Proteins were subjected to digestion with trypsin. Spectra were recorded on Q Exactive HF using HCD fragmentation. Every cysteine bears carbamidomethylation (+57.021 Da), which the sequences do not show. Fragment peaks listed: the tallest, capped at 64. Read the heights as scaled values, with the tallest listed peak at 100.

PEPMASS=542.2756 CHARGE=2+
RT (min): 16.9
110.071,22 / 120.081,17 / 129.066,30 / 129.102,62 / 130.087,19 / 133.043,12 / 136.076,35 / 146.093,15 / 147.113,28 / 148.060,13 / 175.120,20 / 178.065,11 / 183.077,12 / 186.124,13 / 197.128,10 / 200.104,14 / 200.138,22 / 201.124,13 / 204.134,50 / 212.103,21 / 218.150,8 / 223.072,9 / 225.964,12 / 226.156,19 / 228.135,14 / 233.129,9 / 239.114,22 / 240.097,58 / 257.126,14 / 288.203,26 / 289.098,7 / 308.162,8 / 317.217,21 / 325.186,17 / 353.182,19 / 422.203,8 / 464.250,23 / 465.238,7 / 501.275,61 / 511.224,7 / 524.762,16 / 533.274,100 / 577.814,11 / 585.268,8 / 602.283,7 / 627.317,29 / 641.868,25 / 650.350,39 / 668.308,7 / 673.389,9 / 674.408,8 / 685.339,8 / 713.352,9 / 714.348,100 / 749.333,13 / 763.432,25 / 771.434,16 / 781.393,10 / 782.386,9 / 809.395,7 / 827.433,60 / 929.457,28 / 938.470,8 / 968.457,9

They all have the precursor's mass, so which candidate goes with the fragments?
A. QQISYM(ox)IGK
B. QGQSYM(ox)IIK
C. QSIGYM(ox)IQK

A, which is QQISYM(ox)IGK. b and y ions with a match: 8 for A, 1 for B and 2 for C.

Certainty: high, 90%
Assigned peaks: y1-H2O = 129.102 | y1-NH3 = 130.087 | Imm-Y = 136.076 | y1 = 147.113 | y2-H2O = 186.124 | internal IS = 201.124 | y2 = 204.134 | b2-H2O = 239.114 | b2-NH3 = 240.097 | b2 = 257.126 | y3 = 317.217 | b3-NH3 = 353.182 | y4 = 464.250 | internal ISYM(ox) = 511.224 | p-H2O++ = 533.274 | y5 = 627.317 | y6-CH4SO = 650.350 | y6 = 714.348 | b6-H2O = 749.333 | y7-CH4SO = 763.432 | y7 = 827.433 | y8-NH3 = 938.470